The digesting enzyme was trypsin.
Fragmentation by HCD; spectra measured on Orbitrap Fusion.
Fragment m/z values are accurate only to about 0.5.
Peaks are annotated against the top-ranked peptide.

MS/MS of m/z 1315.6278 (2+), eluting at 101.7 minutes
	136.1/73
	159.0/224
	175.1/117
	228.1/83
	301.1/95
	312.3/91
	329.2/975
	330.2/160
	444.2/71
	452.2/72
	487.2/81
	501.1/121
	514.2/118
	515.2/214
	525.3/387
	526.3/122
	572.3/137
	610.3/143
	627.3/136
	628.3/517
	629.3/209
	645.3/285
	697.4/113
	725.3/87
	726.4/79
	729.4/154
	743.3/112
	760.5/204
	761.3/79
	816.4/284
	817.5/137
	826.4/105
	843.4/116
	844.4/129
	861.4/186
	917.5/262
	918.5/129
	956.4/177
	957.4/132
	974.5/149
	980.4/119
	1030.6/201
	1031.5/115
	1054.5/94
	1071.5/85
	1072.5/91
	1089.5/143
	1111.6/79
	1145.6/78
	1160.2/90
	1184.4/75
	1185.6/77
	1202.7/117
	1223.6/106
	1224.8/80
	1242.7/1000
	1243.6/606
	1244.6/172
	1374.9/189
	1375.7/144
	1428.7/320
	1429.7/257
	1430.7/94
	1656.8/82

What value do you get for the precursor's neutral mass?
Mass (neutral) 2629.241 Da, computed as (m/z − 1.00728) × 2.

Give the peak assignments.
159.0 immonium W; 175.1 y1; 312.3 y3-17; 329.2 y3; 514.2 b5-18; 515.2 b5-17; 525.3 y5; 526.3 y5 13C; 610.3 y6-18; 627.3 b6-18; 628.3 y6 or b6-17; 645.3 b6; 729.4 y7; 743.3 b7-17; 760.5 b7; 816.4 y8; 817.5 y8 13C; 843.4 b8-18; 844.4 b8-17; 861.4 b8; 917.5 y9; 918.5 y9 13C; 956.4 b9-18; 974.5 b9; 1030.6 y10; 1031.5 y10 13C; 1071.5 b10-18; 1072.5 b10-17; 1089.5 b10; 1145.6 y11; 1184.4 b11-18; 1185.6 b11-17; 1202.7 b11; 1242.7 y12; 1243.6 y12 13C; 1428.7 y14; 1429.7 y14 13C; 1656.8 y16

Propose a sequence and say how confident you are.
SGSWNLDTLDIDAPDLTSTCPVPGR (secure, 99%)

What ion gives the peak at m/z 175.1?
m/z 175.1 is labelled y1, which refers to the last residue (R), charge 1+.

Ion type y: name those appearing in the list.
y1, y3, y5, y7, y8, y9, y10, y11, y12, y14 and y16.

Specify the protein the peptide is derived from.
E3 ubiquitin-protein ligase TRIM21 (Trim21, Q62191), residues 258 to 282.